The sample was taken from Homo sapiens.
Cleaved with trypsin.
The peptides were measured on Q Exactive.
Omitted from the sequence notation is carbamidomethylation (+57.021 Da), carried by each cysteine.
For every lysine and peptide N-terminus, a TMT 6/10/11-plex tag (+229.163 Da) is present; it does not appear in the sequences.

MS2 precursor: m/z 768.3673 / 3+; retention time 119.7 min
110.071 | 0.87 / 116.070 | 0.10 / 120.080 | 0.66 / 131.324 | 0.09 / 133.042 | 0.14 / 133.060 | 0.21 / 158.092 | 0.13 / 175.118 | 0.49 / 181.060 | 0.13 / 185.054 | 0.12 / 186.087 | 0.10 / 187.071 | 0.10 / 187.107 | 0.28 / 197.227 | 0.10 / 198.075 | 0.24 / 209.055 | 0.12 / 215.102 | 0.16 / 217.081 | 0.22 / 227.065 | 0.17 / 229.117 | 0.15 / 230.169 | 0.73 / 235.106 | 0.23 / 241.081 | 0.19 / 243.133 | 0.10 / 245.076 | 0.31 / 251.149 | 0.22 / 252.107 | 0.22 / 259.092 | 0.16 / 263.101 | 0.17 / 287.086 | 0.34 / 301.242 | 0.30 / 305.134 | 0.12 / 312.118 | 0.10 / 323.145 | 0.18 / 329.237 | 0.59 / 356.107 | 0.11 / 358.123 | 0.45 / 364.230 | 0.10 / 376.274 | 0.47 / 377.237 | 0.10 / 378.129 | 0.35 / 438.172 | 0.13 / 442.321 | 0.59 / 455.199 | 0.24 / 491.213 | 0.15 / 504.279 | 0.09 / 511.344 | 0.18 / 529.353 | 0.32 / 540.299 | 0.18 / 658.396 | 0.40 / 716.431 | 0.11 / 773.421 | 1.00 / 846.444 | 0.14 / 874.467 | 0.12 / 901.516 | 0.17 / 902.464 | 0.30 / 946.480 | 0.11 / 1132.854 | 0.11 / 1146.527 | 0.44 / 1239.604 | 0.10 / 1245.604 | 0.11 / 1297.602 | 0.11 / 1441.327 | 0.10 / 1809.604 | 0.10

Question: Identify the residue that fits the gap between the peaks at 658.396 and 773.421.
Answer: Delta = 115.025; match: aspartate (D) (residue mass 115.027).

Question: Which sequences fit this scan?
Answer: VLSEDEEDVDFDIIHNAN [99%]

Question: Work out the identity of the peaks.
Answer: 110.071 is immonium H; 120.080 is immonium F; 133.060 is y1; 186.087 is y2-H2O; 187.071 is y2-NH3; 187.107 is internal-DV-CO; 215.102 is internal-DV; 217.081 is internal-SE; 227.065 is internal-ED-H2O; 229.117 is internal-DI; 230.169 is intact tag; 235.106 is internal-DF-CO; 241.081 is internal-EE-H2O; 245.076 is internal-ED; 251.149 is internal-IH; 252.107 is internal-HN; 259.092 is internal-EE; 263.101 is internal-DF; 301.242 is a1; 323.145 is internal-HNA; 329.237 is b1; 364.230 is internal-IIH; 378.129 is internal-DFD; 438.172 is y4-NH3; 442.321 is b2; 455.199 is y4; 491.213 is internal-DFDI; 511.344 is b3-H2O; 529.353 is b3; 658.396 is b4; 773.421 is b5; 874.467 is a6; 902.464 is b6; 1146.527 is b8; 1245.604 is b9

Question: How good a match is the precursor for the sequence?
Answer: Calc. m/z 768.3674, error -0.1 ppm.

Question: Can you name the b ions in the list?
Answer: b1, b2, b3, b4, b5, b6, b8 and b9.